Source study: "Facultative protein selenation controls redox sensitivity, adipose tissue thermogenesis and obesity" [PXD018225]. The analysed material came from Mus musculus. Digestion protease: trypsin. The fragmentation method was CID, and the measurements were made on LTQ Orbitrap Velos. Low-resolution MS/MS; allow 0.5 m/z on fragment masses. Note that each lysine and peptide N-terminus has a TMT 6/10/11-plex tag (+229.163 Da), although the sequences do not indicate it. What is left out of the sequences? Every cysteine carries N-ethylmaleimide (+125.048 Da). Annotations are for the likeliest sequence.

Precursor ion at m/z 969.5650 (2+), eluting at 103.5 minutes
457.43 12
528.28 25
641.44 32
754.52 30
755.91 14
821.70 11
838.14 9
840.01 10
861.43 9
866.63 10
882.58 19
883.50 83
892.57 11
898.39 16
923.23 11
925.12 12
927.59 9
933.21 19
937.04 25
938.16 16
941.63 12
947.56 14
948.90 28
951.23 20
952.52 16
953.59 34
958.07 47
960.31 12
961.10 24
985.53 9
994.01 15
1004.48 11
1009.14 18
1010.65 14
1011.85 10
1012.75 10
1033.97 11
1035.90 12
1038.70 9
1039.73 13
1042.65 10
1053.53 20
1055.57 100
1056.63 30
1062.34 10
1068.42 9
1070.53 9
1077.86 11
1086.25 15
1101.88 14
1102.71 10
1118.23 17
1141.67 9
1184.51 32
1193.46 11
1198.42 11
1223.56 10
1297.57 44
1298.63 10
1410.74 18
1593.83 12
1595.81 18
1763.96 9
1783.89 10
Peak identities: y10 (1055.57), y11 (1184.51), y12 (1297.57), y13 (1410.74), y15 (1595.81), b3 (528.28), b4 (641.44), b5 (754.52), b6 (883.50), b15 (1763.96), a7 (952.52), y10 M+1 (1056.63), y12 M+1 (1298.63)
Leading candidate: LNALLEPGGVLTINER - 0.99
Modified residues: only the fixed ones
Mass error: +0.3 ppm
Matched intensity: 38%
Bond coverage: 6 of 15
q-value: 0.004
Species: Mus musculus
Measured neutral mass: 1937.115 Da
Residues whose order the peaks leave open: N2-A3, P7-E15